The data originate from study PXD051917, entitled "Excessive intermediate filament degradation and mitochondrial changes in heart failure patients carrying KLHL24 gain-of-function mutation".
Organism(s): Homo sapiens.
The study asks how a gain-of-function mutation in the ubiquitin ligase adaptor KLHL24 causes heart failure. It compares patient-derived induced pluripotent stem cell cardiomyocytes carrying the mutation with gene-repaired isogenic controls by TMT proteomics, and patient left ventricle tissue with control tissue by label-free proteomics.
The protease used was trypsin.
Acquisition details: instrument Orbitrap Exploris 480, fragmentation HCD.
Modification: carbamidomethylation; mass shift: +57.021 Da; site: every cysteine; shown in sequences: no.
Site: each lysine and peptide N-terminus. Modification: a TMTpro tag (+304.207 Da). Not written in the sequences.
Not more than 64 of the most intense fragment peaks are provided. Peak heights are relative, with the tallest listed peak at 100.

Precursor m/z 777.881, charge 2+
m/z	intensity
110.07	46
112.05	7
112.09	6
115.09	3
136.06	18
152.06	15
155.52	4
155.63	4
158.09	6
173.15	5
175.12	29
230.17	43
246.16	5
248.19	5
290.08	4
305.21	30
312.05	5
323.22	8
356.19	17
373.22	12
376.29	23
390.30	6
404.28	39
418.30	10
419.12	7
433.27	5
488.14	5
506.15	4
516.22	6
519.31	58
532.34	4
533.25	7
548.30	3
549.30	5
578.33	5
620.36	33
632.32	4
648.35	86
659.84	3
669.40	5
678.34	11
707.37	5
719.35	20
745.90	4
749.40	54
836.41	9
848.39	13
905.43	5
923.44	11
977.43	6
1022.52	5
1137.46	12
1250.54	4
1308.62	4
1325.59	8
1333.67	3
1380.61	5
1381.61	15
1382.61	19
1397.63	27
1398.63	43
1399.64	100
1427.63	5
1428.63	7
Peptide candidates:
1. LCEESVCPTR | 99%
PTMs: only the fixed ones | Molecular formula: C57[13C]7H108N16[15N]2O22S2 | Explained intensity: 23% | From protein: Collagen alpha-1(XXI) chain (COL21A1, Q96P44) | Neutral mass: 1553.747 Da | Order not fixed by the main ion series: P8-T9
Fragment matches:
110.07	46	unassigned
112.05	7	unassigned
112.09	6	R-NH3 immonium
115.09	3	unassigned
136.06	18	unassigned
152.06	15	unassigned
155.52	4	unassigned
155.63	4	unassigned
158.09	6	y1-NH3+
173.15	5	unassigned
175.12	29	y1+
230.17	43	unassigned
246.16	5	unassigned
248.19	5	unassigned
290.08	4	unassigned
305.21	30	tag ion
312.05	5	unassigned
323.22	8	unassigned
356.19	17	y3-NH3+
373.22	12	y3+
376.29	23	unassigned
390.30	6	a1+
404.28	39	unassigned
418.30	10	b1+
419.12	7	unassigned
433.27	5	unassigned
488.14	5	unassigned
506.15	4	unassigned
516.22	6	y4-NH3+
519.31	58	unassigned
532.34	4	unassigned
533.25	7	y4+
548.30	3	unassigned
549.30	5	unassigned
578.33	5	b2+
620.36	33	unassigned
632.32	4	y5+
648.35	86	unassigned
659.84	3	unassigned
669.40	5	unassigned
678.34	11	unassigned
707.37	5	b3+
719.35	20	y6+
745.90	4	unassigned
749.40	54	unassigned
836.41	9	b4+
848.39	13	y7+
905.43	5	b5-H2O+
923.44	11	b5+
977.43	6	y8+
1022.52	5	b6+
1137.46	12	y9+
1250.54	4	unassigned
1308.62	4	unassigned
1325.59	8	unassigned
1333.67	3	unassigned
1380.61	5	unassigned
1381.61	15	unassigned
1382.61	19	unassigned
1397.63	27	unassigned
1398.63	43	unassigned
1399.64	100	unassigned
1427.63	5	unassigned
1428.63	7	unassigned